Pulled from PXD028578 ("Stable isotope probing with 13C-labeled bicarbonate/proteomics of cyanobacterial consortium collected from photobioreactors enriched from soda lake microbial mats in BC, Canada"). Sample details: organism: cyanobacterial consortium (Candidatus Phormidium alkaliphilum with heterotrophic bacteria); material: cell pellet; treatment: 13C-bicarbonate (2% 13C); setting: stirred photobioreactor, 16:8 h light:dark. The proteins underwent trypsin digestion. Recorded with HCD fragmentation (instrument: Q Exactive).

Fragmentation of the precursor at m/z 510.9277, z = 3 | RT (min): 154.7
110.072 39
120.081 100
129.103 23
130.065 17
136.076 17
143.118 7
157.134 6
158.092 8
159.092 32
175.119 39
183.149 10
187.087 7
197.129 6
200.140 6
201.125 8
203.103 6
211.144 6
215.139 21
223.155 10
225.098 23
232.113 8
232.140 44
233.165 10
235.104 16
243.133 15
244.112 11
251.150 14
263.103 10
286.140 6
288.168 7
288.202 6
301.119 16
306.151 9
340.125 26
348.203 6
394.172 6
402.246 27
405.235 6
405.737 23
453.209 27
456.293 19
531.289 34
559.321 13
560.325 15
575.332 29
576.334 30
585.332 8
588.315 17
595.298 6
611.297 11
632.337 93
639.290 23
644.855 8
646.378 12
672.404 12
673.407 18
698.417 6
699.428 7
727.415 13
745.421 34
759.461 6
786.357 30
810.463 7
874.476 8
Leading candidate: SHDLWFLTENIR
Confidence: confident, 98%
Mods: none
Calculated monoisotopic mass: 1529.7627 Da
Bond coverage: 10 of 11
Labelled peaks:
175.119,y1
288.202,y2
402.246,y3
531.289,y4
632.337,y5
745.421,y6
225.098,b2
340.125,b3
453.209,b4
639.290,b5
786.357,b6
158.092,y1-NH3
727.415,y6-H2O
874.476,y7-H2O
611.297,a5
197.129,LT-H2O internal
215.139,LT internal
560.325,LWFL internal
110.072,imm. H
120.081,imm. F
159.092,imm. W